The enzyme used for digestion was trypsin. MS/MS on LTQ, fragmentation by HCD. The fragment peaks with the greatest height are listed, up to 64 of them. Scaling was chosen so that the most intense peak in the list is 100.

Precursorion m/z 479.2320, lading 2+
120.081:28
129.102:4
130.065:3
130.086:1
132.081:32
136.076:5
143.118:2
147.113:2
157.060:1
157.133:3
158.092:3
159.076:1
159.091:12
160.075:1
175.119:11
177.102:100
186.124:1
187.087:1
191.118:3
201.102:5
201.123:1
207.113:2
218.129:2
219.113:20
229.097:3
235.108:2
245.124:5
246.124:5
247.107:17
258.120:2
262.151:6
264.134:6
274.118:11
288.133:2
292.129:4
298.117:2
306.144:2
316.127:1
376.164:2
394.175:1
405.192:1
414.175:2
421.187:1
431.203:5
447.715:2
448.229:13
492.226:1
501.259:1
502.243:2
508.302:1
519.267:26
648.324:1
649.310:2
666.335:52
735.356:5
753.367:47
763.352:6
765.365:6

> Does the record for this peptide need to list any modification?
Yes. What should be reported: carbamidomethylation on the N-terminus.

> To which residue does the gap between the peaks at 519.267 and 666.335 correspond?
Here the gap is 147.068, a match for phenylalanine (F) with its residue mass of 147.068.

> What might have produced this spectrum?
(cam)-FSFAWSR
Certainty: 85%

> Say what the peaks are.
177.102: a(1), 666.335: y(5), 753.367: y(6), 120.081: immonium F, 519.267: y(4), 219.113: int(FA), 448.229: y(3), 159.091: immonium W, 175.119: y(1), 274.118: b(2)-18, 264.134: a(2), 262.151: y(2), 431.203: y(3)-17, 735.356: y(6)-18, 245.124: y(2)-17, 292.129: b(2), 191.118: int(FA-28), 158.092: y(1)-17, 306.144: int(SFA), 207.113: int(SF-28), 288.133: int(SFA-18), 649.310: y(5)-17, 235.108: int(SF), 502.243: y(4)-17, 492.226: b(4)-18, 501.259: y(4)-18, 648.324: y(5)-18, 421.187: b(3)-18, 405.192: int(FAW)

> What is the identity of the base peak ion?
m/z 177.102 is assigned as a(1), that is, the first residue (F), charge 1+, minus CO.

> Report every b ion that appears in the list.
b2.